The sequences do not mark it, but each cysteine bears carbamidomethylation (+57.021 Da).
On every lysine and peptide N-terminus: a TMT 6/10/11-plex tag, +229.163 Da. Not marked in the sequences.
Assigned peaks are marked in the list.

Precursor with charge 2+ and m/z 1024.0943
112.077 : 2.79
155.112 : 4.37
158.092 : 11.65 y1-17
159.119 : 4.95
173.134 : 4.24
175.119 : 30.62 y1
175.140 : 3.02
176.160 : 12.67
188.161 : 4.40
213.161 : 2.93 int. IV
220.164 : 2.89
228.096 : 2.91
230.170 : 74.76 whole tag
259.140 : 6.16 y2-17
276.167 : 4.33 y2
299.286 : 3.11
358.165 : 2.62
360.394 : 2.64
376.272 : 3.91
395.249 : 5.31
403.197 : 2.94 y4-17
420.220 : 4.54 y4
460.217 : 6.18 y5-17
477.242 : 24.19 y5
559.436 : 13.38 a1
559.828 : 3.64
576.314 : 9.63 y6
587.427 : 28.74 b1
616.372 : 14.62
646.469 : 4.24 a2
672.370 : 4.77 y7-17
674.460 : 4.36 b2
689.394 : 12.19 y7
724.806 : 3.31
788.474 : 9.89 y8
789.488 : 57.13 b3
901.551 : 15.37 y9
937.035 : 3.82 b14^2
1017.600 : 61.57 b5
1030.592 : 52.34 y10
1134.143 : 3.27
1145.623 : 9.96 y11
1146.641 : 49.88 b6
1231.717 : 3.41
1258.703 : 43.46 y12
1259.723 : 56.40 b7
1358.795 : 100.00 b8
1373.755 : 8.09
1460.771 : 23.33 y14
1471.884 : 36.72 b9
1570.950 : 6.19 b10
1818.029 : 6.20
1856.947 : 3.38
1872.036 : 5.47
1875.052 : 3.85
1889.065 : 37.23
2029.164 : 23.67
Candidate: KSDIDEIVLVGGSTR
P(correct): 99%
Calculated mass: 2046.1727 Da
Explained intensity: 81%
Cleavages seen: 13 of 14
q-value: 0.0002
Protein match: Endoplasmic reticulum chaperone BiP (HSPA5, P11021)
Location: 353-367
Observed mass: 2046.174 Da
Order not fixed by the main ion series: G12-S13

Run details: Source species: Homo sapiens. The sample: material: secretome (cell culture supernatant). Proteolysis: trypsin. Acquired on Q Exactive.